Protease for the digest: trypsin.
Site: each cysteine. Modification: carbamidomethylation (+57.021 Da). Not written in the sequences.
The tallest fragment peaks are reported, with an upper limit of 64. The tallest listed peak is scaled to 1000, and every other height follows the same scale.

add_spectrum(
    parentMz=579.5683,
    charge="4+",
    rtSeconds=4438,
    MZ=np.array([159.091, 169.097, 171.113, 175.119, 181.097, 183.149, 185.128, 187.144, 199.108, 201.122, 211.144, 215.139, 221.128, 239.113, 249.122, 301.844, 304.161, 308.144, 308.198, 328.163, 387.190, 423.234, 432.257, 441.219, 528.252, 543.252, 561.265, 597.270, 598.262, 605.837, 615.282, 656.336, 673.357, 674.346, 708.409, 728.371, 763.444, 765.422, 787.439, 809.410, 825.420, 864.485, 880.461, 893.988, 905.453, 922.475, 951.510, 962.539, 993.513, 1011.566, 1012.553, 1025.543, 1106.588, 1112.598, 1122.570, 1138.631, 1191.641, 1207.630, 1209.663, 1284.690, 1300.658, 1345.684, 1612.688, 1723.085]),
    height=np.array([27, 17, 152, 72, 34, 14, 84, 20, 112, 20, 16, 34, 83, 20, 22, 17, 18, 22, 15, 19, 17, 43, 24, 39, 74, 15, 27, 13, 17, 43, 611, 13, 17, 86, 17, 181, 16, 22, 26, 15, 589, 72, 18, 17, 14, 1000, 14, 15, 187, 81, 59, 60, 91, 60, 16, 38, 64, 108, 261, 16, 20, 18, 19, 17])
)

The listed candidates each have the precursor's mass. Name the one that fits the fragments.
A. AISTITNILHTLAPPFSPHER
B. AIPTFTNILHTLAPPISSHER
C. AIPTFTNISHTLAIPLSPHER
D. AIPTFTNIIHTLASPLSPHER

AIPTFTNILHTLAPPISSHER, labeled B.

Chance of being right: 0.99
Fragment matches: internal AP 169.097, internal PT-CO 171.113, y1 175.119, internal PT-H2O 181.097, internal IP-CO 183.149, b2 185.128, internal TL-CO 187.144, internal PT 199.108, internal IS 201.122, internal IP 211.144, internal TL 215.139, internal TF-CO 221.128, internal HT 239.113, internal TF 249.122, y2 304.161, y5++ 308.144, internal PPI 308.198, internal HTLA 423.234, y3 441.219, y4 528.252, internal PTFTN 561.265, y5-H2O 597.270, y5-NH3 598.262, y5 615.282, internal PTFTNI 674.346, y6 728.371, y7 825.420, y8-NH3 905.453, y8 922.475, y9 993.513, y10 1106.588, b11-H2O 1191.641, y11 1207.630, b11 1209.663